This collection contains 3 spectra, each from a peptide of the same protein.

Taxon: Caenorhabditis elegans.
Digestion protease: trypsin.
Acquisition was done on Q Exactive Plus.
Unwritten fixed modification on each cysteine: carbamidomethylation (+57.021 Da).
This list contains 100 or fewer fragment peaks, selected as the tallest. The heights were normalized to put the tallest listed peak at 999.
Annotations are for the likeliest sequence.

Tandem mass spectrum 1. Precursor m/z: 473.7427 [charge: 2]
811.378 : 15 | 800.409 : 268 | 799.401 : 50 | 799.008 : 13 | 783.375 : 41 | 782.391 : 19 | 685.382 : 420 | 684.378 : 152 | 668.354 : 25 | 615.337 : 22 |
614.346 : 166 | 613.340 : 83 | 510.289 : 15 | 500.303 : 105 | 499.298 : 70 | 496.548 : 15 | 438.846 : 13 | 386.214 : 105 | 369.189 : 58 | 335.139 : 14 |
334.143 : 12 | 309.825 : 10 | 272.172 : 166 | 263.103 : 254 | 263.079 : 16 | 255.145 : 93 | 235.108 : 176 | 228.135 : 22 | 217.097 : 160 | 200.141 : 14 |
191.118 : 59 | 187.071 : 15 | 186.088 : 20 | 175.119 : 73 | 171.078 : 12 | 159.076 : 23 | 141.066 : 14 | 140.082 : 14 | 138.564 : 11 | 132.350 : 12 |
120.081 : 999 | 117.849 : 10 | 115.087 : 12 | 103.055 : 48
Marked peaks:
* 120.081 = Imm-F
* 159.076 = N[Deamidated]A-28 internal
* 175.119 = y1
* 186.088 = AN internal
* 187.071 = N[Deamidated]A internal
* 200.141 = NL-28 internal
* 228.135 = NL internal
* 235.108 = a2
* 255.145 = y2-17
* 263.103 = b2
* 272.172 = y2
* 334.143 = b3
* 369.189 = y3-17
* 386.214 = y3
* 499.298 = y4
* 613.340 = y5
* 684.378 = y6
* 799.401 = y7
Top candidate: FN[Deamidated]ANLNPR
Confidence in the match: 99%

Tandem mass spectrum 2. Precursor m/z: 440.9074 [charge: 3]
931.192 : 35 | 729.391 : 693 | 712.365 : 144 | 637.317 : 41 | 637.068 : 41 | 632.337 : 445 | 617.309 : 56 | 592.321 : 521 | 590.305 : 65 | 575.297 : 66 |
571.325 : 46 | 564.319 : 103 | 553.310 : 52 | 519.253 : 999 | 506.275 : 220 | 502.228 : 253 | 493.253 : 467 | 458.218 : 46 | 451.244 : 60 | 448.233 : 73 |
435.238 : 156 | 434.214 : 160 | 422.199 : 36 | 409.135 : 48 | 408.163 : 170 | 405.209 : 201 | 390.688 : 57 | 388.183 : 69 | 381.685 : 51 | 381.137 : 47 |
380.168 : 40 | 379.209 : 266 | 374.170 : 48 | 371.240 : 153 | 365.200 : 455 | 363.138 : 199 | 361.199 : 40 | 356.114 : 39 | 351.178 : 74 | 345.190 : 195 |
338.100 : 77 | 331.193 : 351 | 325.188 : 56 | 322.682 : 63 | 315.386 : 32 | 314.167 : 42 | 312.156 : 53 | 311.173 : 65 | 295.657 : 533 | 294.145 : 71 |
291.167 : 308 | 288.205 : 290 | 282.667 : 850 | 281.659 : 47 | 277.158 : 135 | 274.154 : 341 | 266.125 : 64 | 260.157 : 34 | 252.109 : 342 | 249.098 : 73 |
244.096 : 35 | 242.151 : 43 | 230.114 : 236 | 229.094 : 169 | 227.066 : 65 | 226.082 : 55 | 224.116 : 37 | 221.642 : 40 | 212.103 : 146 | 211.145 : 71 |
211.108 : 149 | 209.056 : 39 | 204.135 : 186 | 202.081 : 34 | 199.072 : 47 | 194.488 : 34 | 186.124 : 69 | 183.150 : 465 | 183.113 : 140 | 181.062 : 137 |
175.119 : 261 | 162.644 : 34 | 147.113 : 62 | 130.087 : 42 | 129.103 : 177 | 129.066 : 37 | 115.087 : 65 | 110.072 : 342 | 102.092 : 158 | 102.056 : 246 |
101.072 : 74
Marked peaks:
* 101.072 = Imm-Q
* 110.072 = Imm-H
* 129.103 = y1-18
* 130.087 = y1-17
* 147.113 = y1
* 183.150 = PI-28 internal
* 186.124 = y2-18
* 202.081 = NS internal
* 204.135 = y2
* 211.145 = PI internal
* 224.116 = HN-28 internal
* 229.094 = NN internal
* 242.151 = b2
* 252.109 = HN internal
* 266.125 = QH internal
* 291.167 = y3
* 311.173 = NVP internal
* 325.188 = PIN internal
* 345.190 = b6(2+)
* 351.178 = HNV internal
* 361.199 = b3-18
* 365.200 = y7(2+)
* 379.209 = b3
* 380.168 = QHN internal
* 388.183 = y4-17
* 405.209 = y4
* 448.233 = HNVP internal
* 493.253 = b4
* 502.228 = y5-17
* 519.253 = y5
* 575.297 = b5-17
* 592.321 = b5
* 632.337 = y6
* 712.365 = y7-17
* 729.391 = y7
Top candidate: LQHNVPINNSGK
Confidence in the match: 99%

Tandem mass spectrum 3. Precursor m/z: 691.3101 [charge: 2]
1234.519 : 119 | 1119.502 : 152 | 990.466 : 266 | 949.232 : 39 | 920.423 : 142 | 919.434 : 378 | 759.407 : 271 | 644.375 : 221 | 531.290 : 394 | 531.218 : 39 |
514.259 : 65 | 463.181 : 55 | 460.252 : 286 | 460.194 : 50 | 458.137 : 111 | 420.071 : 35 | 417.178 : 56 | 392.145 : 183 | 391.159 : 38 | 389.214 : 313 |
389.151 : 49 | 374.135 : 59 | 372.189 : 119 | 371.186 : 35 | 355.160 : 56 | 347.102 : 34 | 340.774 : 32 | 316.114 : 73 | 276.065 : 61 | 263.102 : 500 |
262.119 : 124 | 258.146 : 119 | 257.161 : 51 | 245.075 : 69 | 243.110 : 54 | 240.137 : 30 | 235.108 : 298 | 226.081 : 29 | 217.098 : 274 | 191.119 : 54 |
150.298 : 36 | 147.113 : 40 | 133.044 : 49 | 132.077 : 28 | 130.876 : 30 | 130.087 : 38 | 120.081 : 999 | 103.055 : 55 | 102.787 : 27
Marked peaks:
* 120.081 = Imm-F
* 130.087 = y1-17
* 133.044 = Imm-C(cam)
* 147.113 = y1
* 235.108 = a2
* 243.110 = NQ internal
* 245.075 = N[Deamidated]E internal
* 257.161 = y2-18
* 258.146 = y2-17
* 263.102 = b2
* 276.065 = CD internal
* 316.114 = N[Deamidated]EA internal
* 347.102 = ACD internal
* 372.189 = y3-17
* 374.135 = b3-18
* 389.151 = CDL internal
* 389.214 = y3
* 392.145 = b3
* 460.252 = y4
* 463.181 = b4
* 514.259 = y5-17
* 531.290 = y5
* 644.375 = y6
* 759.407 = y7
* 919.434 = y8
* 990.466 = y9
* 1119.502 = y10
* 1234.519 = y11
Top candidate: FN[Deamidated]EACDLAANQK
Confidence in the match: 99%

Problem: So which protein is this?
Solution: Mitotic checkpoint serine/threonine-protein kinase bub-1 (bub-1, Q21776).

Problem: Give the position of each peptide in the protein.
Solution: LQHNVPINNSGK (184-195), FNANLNPR (271-278), FNEACDLAANQK (976-987).

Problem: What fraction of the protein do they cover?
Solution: 3%, that is 32 of 987 residues.